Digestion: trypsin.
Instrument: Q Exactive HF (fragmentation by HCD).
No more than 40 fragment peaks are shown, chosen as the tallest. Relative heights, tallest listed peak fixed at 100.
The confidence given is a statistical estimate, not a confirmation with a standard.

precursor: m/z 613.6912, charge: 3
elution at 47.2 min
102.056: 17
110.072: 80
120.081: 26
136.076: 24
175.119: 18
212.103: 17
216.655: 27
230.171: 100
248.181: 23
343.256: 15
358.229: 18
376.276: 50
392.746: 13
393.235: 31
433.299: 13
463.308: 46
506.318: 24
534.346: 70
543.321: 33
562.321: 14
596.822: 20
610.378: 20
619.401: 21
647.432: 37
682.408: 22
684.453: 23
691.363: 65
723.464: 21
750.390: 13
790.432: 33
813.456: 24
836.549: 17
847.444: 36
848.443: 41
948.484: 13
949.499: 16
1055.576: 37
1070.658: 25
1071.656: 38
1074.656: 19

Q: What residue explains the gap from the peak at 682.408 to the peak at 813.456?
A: Measured gap 131.048 versus residue mass 131.040: a match to methionine (M).

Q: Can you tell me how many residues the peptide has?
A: 12 residues in total.

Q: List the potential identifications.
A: (+229.16)-QPLNMLEHLASK(+229.16) (99%)

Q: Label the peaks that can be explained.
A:
| m/z | ion |
|---|---|
| 102.056 | imm. E |
| 110.072 | imm. H |
| 230.171 | tag ion |
| 358.229 | b1 |
| 376.276 | y1 |
| 392.746 | y5^2 |
| 463.308 | y2 |
| 534.346 | y3 |
| 596.822 | b8^2 |
| 647.432 | y4 |
| 682.408 | b4 |
| 813.456 | b5 |
| 1055.576 | b7 |

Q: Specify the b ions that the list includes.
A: b1, b4, b5, b7 and b8.

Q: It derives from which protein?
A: Glucosidase II alpha subunit (Ganab, D3ZAN3), residues 470 to 481; the same sequence is also encoded elsewhere (other genes: 1).